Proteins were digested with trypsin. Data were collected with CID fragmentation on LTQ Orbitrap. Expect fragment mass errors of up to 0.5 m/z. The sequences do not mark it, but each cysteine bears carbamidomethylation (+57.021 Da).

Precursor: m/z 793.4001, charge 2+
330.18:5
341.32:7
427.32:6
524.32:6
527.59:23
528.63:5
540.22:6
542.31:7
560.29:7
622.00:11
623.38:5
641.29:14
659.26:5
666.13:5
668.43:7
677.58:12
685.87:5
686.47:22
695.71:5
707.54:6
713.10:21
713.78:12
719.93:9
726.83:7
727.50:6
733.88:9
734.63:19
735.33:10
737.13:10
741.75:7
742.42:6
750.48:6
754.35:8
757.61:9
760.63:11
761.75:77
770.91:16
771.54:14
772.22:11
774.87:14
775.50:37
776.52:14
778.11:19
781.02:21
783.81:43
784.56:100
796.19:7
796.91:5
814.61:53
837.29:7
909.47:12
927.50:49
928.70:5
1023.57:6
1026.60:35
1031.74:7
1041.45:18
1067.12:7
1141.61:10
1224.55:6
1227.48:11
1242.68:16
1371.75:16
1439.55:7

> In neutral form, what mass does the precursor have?
First m/z − 1.00728, then × 2: 1584.786 Da.

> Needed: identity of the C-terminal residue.
Lysine, symbol K.

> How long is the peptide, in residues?
The peptide has 13 residues.

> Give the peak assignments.
- 341.32: y3
- 814.61: y6
- 927.50: y7
- 1026.60: y8
- 1141.61: y9
- 1242.68: y10
- 622.00: y10²⁺
- 1371.75: y11
- 686.47: y11²⁺
- 737.13: y12²⁺
- 560.29: b5
- 659.26: b6
- 772.22: b7
- 1439.55: b12
- 909.47: y7-H2O
- 1224.55: y10-H2O
- 677.58: y11-H2O²⁺
- 427.32: b4-H2O
- 542.31: b5-H2O
- 641.29: b6-H2O
- 754.35: b7-H2O
- 1041.45: b9-H2O
- 784.56: precursor-H2O²⁺
- 928.70: y7+i

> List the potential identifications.
LTETDVLTWWGHK - confident, 99%

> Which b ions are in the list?
b5, b6, b7 and b12.